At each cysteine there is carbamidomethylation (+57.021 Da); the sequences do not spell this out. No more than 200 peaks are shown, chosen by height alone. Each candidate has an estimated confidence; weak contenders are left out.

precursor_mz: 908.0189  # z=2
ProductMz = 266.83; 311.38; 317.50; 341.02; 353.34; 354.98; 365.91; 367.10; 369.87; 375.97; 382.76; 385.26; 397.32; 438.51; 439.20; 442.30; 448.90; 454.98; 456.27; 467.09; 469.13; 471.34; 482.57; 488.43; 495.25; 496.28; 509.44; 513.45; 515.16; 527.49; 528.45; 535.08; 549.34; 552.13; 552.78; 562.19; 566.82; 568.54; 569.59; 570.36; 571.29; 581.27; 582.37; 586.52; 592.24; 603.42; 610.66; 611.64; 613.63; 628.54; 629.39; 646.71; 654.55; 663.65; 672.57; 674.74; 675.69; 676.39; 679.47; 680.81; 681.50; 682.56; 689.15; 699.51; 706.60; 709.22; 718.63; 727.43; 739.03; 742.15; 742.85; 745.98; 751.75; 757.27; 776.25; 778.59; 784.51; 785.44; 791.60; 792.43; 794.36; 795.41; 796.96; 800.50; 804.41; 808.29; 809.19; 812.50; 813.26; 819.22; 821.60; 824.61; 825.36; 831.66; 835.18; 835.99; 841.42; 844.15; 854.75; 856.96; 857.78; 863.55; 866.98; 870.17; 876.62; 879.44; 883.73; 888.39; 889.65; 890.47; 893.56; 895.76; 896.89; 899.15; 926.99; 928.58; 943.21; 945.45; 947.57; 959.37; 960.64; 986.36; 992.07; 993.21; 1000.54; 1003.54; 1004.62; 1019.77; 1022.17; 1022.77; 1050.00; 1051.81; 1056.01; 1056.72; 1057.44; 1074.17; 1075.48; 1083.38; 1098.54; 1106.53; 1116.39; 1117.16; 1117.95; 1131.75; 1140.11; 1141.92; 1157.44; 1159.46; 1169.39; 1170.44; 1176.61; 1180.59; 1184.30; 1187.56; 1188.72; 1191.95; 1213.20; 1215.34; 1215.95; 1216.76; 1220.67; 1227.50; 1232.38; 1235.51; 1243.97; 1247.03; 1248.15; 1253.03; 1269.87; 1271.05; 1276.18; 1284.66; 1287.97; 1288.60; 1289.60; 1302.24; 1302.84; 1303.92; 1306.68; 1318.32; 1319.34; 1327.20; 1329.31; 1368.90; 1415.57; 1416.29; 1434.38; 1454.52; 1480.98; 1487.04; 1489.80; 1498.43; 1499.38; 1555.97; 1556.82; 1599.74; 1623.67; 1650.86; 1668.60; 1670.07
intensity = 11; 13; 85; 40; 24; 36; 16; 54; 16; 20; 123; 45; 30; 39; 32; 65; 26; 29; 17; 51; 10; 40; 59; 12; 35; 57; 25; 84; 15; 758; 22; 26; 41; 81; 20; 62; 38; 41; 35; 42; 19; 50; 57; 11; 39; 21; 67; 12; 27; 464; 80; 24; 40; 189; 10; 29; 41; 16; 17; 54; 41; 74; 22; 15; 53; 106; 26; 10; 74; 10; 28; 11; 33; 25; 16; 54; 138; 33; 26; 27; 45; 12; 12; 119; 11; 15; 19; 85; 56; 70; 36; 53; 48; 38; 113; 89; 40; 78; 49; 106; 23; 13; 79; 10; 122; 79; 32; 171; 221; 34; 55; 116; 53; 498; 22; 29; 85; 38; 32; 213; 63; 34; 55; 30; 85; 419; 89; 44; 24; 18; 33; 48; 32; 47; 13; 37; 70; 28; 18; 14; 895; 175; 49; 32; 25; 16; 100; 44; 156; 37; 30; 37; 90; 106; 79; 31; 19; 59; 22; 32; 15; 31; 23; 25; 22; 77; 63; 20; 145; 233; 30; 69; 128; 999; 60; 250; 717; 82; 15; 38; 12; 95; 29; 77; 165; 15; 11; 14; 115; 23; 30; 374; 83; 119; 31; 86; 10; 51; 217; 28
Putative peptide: QSLAISVIDM[+15.9949]ITPIGIK - 0.99
Molecular formula: C81H143N19O25S
Calculated mass: 1814.0223 Da
Share of listed intensity explained: 46%
Bond coverage: 10 of 16
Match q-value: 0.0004
Protein: ABC transporter substrate-binding protein (FXB42_09930, A0A5D0WKR7)
Protein positions: 379-395
Stretches of unproven order: Q1-S2, L3-A4, S6-V7, M10-I11, P13-I14, I16-K17
Peak annotations:
mz,ion
1288.60,b12
1116.39,y10
527.49,y5
1302.84,y12
899.15,prec-H2O 2+
628.54,y6
1003.54,y9
1498.43,b14
888.39,y8
1415.57,y13
1169.39,b11-H2O
800.50,y15 2+
1555.97,b15
1187.56,b11
1004.62,y9 isotope
1599.74,y15
812.50,b8
513.45,b5
1499.38,b14 isotope
1303.92,y12 isotope
629.39,y6 isotope
1188.72,b11 isotope
1284.66,y12-H2O
1289.60,b12 isotope
582.37,b6-H2O
496.28,b5-NH3
1650.86,b16-H2O
794.36,b8-H2O
495.25,b5-H2O
1556.82,b15 isotope
528.45,y5 isotope

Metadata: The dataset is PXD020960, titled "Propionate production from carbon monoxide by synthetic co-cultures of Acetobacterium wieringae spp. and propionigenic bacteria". Species in the dataset: Acetobacterium wieringae and Anaerotignum neopropionicum DSM 3847. Experimental condition: strain: Acetobacterium wieringae strain JM + Anaerotignum neopropionicum DSM 3847; material: cell pellet; treatment: carbon monoxide with 20 mM acetate; medium: basal medium with 1 mM formate, 0.1 g/L yeast extract, 20 mM acetate, CO/N2/CO2 (50:30:20) headspace; time: day 4; extract: SDS lysate, in-gel trypsin digest; fraction: gel slice 2. Proteins were cut into peptides with trypsin. Fragment spectra were generated by CID and measured on LTQ Orbitrap. Fragment m/z values are accurate only to about 0.5.